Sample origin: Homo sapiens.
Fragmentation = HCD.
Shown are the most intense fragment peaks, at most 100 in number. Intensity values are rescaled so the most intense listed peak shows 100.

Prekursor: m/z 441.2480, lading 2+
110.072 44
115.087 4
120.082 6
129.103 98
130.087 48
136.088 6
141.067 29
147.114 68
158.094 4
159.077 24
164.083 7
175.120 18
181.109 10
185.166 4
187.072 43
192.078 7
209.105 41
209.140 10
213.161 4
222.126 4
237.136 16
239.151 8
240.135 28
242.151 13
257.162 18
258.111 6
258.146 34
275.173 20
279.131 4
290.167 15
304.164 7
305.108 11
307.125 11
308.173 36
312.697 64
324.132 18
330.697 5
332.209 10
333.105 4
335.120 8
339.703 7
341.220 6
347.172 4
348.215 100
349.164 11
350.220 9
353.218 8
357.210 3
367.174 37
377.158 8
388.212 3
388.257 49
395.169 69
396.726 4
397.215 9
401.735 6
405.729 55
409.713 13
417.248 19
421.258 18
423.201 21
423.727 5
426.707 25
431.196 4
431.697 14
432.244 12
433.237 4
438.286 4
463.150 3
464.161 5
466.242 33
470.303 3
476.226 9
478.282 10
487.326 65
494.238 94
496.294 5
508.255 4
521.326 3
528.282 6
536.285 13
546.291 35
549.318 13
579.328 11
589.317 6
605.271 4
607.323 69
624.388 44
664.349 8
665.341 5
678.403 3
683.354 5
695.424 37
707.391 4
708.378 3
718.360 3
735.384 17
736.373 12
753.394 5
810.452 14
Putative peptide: ADAHVLQK (0.99)
PTMs: none
Theoretical neutral mass: 880.4767 Da
Mass error: +5.4 ppm
Organism: Homo sapiens
Precursor neutral mass: 880.481 Da
Explained peaks:
* 110.072 = imm(H)
* 129.103 = y_1-H2O
* 130.087 = y_1-NH3
* 147.114 = y_1
* 159.077 = a_2
* 181.109 = internal AH-CO
* 185.166 = internal VL-CO
* 187.072 = b_2
* 209.105 = internal AH
* 209.140 = internal HV-CO
* 213.161 = internal VL
* 237.136 = internal HV
* 242.151 = internal LQ
* 257.162 = y_2-H2O
* 258.111 = b_3
* 258.146 = y_2-NH3
* 275.173 = y_2
* 304.164 = b_6++
* 308.173 = internal AHV
* 312.697 = y_5++
* 324.132 = internal DAH
* 339.703 = y_6-NH3++
* 341.220 = internal VLQ
* 348.215 = y_6++
* 350.220 = internal HVL
* 367.174 = a_4
* 377.158 = b_4-H2O
* 388.257 = y_3
* 395.169 = b_4
* 396.726 = y_7-H2O++
* 397.215 = y_7-NH3++
* 405.729 = y_7++
* 421.258 = internal AHVL
* 423.201 = internal DAHV
* 432.244 = prec-H2O++
* 466.242 = a_5
* 470.303 = y_4-NH3
* 476.226 = b_5-H2O
* 478.282 = internal HVLQ
* 487.326 = y_4
* 494.238 = b_5
* 579.328 = a_6
* 589.317 = b_6-H2O
* 607.323 = b_6
* 624.388 = y_5
* 678.403 = y_6-NH3
* 695.424 = y_6
* 707.391 = a_7
* 718.360 = b_7-NH3
* 735.384 = b_7
* 810.452 = y_7